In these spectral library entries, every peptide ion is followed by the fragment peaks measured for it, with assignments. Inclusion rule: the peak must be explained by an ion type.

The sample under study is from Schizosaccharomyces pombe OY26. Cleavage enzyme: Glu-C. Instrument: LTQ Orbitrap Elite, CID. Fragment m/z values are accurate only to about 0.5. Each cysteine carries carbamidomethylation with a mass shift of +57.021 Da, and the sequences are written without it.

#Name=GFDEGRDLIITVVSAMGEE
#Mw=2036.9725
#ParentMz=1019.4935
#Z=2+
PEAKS
[465.1, 18.03%] [y4]  [466.2, 3.56%] [y4+i]  [536.2, 9.87%] [y5]  [537.2, 2.66%] [y5+i]
[605.2, 3.66%] [y6-H2O]  [623.1, 24.08%] [y6]  [624.2, 6.56%] [y6+i]  [662.3, 3.46%] [b6]
[704.4, 3.77%] [y7-H2O]  [722.3, 34.18%] [y7]  [723.3, 10.57%] [y7+i]  [777.3, 8.98%] [b7]
[778.6, 8.97%] [b15-H2O^2]  [803.3, 2.87%] [y8-H2O]  [821.4, 11.16%] [y8]  [822.5, 4.80%] [y8+i]
[862.3, 3.13%] [a8]  [872.3, 2.56%] [b8-H2O]  [890.4, 29.66%] [b8]  [891.4, 12.38%] [b8+i]
[904.4, 2.96%] [y9-H2O]  [922.4, 27.98%] [y9]  [923.4, 10.47%] [y9+i]  [975.5, 27.83%] [a9]
[985.5, 3.40%] [b9-H2O]  [1035.5, 6.22%] [y10]  [1036.5, 2.95%] [y10+i]  [1088.6, 4.64%] [a10]
[1116.5, 100.00%] [b10]  [1117.5, 56.64%] [b10+i]  [1148.5, 3.35%] [y11]  [1199.6, 5.92%] [b11-H2O]
[1217.6, 28.49%] [b11]  [1218.6, 15.92%] [b11+i]  [1298.7, 4.09%] [b12-H2O]  [1316.7, 63.92%] [b12]
[1317.7, 43.68%] [b12+i]  [1415.7, 61.77%] [b13]  [1416.7, 54.74%] [b13+i]  [1502.8, 11.72%] [b14]
[1503.8, 7.67%] [b14+i]  [1573.8, 20.28%] [b15]  [1574.8, 16.35%] [b15+i]  [1704.9, 3.73%] [b16]
[1705.9, 3.80%] [b16+i]
Confidence: 99%

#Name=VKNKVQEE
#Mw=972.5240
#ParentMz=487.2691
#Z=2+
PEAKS
[148.1, 3.40%] [y1]  [211.2, 3.23%] [b2-NH3]  [228.1, 16.65%] [b2]  [259.1, 18.48%] [y2-H2O]
[277.1, 3.67%] [y2]  [325.2, 2.67%] [b3-NH3]  [342.2, 8.17%] [b3]  [387.1, 12.31%] [y3-H2O]
[413.8, 28.76%] [b7^2]  [437.9, 60.25%] [y7^2]  [504.3, 5.28%] [y4]  [551.4, 8.21%] [b5-H2O]
[552.6, 3.86%] [b5-H2O+i]  [569.4, 9.69%] [b5]  [632.4, 9.87%] [y5]  [633.4, 2.85%] [y5+i]
[697.5, 13.68%] [b6]  [698.5, 5.47%] [b6+i]  [729.3, 10.16%] [y6-NH3]  [730.3, 2.52%] [y6-NH3+i]
[746.4, 100.00%] [y6]  [747.3, 29.74%] [y6+i]
Confidence: 99%

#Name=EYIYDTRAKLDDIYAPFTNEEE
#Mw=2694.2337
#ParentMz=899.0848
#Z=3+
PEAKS
[293.0, 3.31%] [b2]  [621.4, 3.28%] [y5]  [685.0, 4.26%] [b11^2]  [865.4, 100.00%] [y7]
[866.4, 33.59%] [y7+i]  [871.9, 13.83%] [b14-H2O^2 or b14-NH3^2]  [907.2, 22.17%] [b15-H2O^2]  [916.2, 41.46%] [b15^2]
[936.4, 41.06%] [y8]  [937.4, 9.39%] [y8+i]  [941.4, 8.77%] [b7]  [942.6, 5.34%] [b7+i]
[994.5, 9.08%] [b8-H2O]  [1006.5, 4.49%] [y17^2]  [1012.5, 12.55%] [b8]  [1029.5, 13.64%] [b17-H2O^2 or b17-NH3^2]
[1038.4, 21.57%] [b17^2]  [1088.9, 8.65%] [b18^2]  [1099.5, 16.86%] [y9]  [1145.9, 25.90%] [y19^2 or b19^2]
[1274.9, 23.60%] [b21^2 or y21-H2O^2]
Confidence: 99%